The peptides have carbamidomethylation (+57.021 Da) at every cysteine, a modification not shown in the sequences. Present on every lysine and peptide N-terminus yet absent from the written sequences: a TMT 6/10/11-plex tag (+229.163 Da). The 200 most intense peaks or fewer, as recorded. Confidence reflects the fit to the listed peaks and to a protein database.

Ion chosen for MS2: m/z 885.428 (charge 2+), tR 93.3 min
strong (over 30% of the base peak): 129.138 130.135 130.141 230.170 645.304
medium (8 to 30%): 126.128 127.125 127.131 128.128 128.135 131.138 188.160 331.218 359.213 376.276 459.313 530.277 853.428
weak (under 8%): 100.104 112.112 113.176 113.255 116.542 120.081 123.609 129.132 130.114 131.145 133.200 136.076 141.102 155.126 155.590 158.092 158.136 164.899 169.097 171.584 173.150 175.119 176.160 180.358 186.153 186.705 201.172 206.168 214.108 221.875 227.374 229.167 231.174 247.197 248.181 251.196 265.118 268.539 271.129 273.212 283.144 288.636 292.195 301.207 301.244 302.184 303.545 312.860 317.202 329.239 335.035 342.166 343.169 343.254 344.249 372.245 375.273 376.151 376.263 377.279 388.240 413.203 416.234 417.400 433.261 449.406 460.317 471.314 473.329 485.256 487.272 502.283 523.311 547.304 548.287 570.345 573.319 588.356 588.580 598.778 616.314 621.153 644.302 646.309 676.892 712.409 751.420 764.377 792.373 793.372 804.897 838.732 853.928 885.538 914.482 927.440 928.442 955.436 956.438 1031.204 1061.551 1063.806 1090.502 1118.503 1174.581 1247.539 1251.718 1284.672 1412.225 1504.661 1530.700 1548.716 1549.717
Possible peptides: {"EGNDFYYEM[Oxidation]K": "confident"}
Modifications: oxidation on M9
Calculated mass: 1768.8384 Da
Share of listed intensity explained: 82%
Precursor neutral mass: 1768.841 Da
Order taken from the database: none
Peak annotations: 120.081: imm(F), 126.128: reporter ion, 127.125: reporter ion, 127.131: reporter ion, 128.128: reporter ion, 128.135: reporter ion, 129.132: reporter ion, 129.138: reporter ion, 130.135: reporter ion, 130.141: reporter ion, 131.138: reporter ion, 131.145: reporter ion, 136.076: imm(Y), 230.170: cleaved tag, 231.174: cleaved tag M+1, 331.218: a1, 359.213: b1, 376.276: y1, 377.279: y1 M+1, 388.240: a2, 416.234: b2, 459.313: y2-64, 460.317: y2-64 M+1, 502.283: a3, 523.311: y2, 530.277: b3, 588.356: y3-64, 645.304: b4, 646.309: b4 M+1, 751.420: y4-64, 764.377: a5, 792.373: b5, 793.372: b5 M+1, 853.428: prec-64^2, 853.928: prec-64^2 M+1, 914.482: y5-64, 927.440: a6, 928.442: a6 M+1, 955.436: b6, 956.438: b6 M+1, 1061.551: y6-64, 1090.502: a7, 1118.503: b7, 1247.539: b8

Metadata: Digestion: trypsin. Tandem mass spectra were obtained on Q Exactive HF by means of HCD fragmentation.